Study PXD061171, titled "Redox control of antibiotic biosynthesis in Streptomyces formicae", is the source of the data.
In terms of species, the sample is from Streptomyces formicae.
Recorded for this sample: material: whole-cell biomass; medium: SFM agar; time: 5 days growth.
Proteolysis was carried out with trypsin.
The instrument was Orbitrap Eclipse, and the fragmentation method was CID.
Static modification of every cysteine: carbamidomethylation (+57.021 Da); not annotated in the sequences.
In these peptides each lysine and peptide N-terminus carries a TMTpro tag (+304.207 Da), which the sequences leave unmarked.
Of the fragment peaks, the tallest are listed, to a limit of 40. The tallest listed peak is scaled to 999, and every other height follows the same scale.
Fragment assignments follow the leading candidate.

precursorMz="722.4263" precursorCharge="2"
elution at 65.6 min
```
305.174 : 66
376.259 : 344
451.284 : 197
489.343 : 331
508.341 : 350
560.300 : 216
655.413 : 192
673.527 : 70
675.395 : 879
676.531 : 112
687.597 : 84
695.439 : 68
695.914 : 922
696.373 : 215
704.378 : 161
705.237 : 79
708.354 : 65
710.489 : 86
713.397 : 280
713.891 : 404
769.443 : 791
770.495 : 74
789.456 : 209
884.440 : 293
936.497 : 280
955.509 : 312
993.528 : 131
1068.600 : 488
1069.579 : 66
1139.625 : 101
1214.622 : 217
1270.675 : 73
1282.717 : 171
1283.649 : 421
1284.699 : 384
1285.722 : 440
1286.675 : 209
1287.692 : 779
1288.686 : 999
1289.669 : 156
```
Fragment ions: 376.26 [b_1+] | 489.34 [b_2+] | 508.34 [y_2+] | 655.41 [y_3+] | 675.40 [b_4+] | 713.40 [prec-H2O++] | 713.89 [prec-NH3++] | 769.44 [y_4+] | 789.46 [b_5+] | 936.50 [b_6+] | 955.51 [y_6+] | 993.53 [b_7+] | 1068.60 [y_7+]
Plausible peptides: {"ALADNFGK": 0.99}
Formula: C53[13C]14H108N12[15N]4O18; Precursor mass error: +0.1 ppm; Explained intensity: 43%; Bond coverage: 6 of 7; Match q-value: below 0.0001; Organism: Streptomyces formicae; Neutral mass: 1442.838 Da; Order taken from the database: A3-D4